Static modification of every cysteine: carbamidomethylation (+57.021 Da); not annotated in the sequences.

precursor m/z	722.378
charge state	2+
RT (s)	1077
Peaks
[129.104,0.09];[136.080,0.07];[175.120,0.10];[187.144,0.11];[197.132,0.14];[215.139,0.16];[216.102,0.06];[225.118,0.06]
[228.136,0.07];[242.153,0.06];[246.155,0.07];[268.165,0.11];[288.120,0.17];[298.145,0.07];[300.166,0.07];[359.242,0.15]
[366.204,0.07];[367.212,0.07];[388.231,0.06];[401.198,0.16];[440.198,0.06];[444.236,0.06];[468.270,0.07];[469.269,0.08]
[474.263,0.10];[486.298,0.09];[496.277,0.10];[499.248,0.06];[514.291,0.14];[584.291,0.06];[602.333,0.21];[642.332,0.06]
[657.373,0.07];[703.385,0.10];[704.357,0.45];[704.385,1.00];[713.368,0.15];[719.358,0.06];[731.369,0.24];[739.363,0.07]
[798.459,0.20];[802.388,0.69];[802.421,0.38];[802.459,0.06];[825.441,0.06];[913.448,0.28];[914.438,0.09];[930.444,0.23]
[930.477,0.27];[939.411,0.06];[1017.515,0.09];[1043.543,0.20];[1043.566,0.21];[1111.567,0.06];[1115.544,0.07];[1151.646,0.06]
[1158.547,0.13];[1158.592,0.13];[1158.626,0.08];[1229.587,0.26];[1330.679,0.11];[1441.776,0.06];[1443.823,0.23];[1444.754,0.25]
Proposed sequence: LTADLQAEQDLAR
Confidence: 90%
Not ruled out: none
Modified residues: none | Molecular formula: C60H102N18O23 | Monoisotopic mass: 1442.7365 Da | Intensity explained: 38% | Observed mass: 1442.741 Da | Residues the ladder does not order: none
Annotated peaks: 175.120 (y(1)+), 246.155 (y(2)+), 359.242 (y(3)+), 474.263 (y(4)+), 602.333 (y(5)+), 731.369 (y(6)+), 802.421 (y(7)+), 930.477 (y(8)+), 1043.543 (y(9)+), 1158.592 (y(10)+), 1330.679 (y(12)+), 215.139 (b(2)+), 401.198 (b(4)+), 514.291 (b(5)+), 913.448 (y(8)-NH3+), 197.132 (b(2)-H2O+), 268.165 (b(3)-H2O+), 496.277 (b(5)-H2O+), 187.144 (a(2)+), 486.298 (a(5)+), 713.368 (precursor-H2O++), 288.120 (internal-TAD)

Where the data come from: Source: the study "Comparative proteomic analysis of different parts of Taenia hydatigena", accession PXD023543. Sample origin: Taenia hydatigena. The proteins had been digested by trypsin. Instrument: TripleTOF 5600.